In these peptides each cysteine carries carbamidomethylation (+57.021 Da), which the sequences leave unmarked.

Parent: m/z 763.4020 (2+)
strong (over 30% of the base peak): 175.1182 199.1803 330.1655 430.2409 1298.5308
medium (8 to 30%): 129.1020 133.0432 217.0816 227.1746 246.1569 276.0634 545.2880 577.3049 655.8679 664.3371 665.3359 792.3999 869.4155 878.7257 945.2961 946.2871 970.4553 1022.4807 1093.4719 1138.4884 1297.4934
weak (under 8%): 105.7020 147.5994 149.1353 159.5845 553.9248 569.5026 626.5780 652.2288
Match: SELLLTGHQDGSIR
Assignment confidence: probable
Mods: none
Theoretical neutral mass: 1524.7896 Da
Share of listed intensity explained: 18%
Precursor neutral mass: 1524.789 Da
Residues whose order the peaks leave open: S1-E2, G7-I13
Peak assignments: b3 330.1655, y1 175.1182, b2 217.0816, y8 869.4155, y9 970.4553
Likely interfering peptide: IICDNDQSFPSAR/2 at m/z 761.85, with b2 227.1746, y2 246.1569, y4 430.2409, y5 577.3049, y6 664.3371, y7 792.3999

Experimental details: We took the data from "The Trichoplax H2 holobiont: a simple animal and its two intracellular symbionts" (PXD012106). The biological source of the sample is Trichoplax sp. H2. Experimental condition: material: whole animals. Digested with trypsin. Instrument: Q Exactive, HCD.